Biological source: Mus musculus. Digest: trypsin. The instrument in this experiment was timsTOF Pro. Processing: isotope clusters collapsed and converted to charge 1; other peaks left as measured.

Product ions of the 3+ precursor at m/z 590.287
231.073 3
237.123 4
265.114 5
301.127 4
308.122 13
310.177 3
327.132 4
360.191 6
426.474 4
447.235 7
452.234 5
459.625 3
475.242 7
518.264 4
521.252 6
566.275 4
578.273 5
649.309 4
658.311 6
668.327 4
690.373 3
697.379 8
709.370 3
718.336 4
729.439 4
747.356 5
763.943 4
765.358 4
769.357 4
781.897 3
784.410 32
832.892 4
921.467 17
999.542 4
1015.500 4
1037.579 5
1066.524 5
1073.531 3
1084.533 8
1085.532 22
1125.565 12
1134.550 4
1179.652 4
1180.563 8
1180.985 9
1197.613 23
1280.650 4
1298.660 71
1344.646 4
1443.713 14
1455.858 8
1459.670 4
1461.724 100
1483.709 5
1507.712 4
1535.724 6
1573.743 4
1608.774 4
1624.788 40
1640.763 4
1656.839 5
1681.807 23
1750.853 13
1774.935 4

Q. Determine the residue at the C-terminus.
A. Lysine [K].

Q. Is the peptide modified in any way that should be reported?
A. No modifications to list.

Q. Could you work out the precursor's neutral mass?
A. A neutral mass of 1767.839 Da follows from (m/z − 1.00728) × 3.

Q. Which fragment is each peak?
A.
int. YH 301.127
b3 308.122
y2 310.177
int. YY 327.132
y3 447.235
y7-H2O^2 452.234
int. HSLH 475.242
y5 697.379
y6 784.410
y13-NH3^2 832.892
y7 921.467
y8-H2O 1066.524
y8 1084.533
y9 1197.613
y10-H2O 1280.650
y10 1298.660
y11-H2O 1443.713
b12 1459.670
y11 1461.724
y12 1624.788
y13 1681.807

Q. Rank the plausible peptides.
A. SGYYTLYHSLHHYK
Estimated probability: 99%

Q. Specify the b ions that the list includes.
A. b3 and b12.

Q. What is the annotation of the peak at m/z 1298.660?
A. m/z 1298.660 is labelled y10, which refers to the last 10 residues (TLYHSLHHYK), charge 1+.

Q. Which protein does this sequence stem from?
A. Proline-rich protein 12 (Prr12, E9PYL2), residues 1964 to 1977.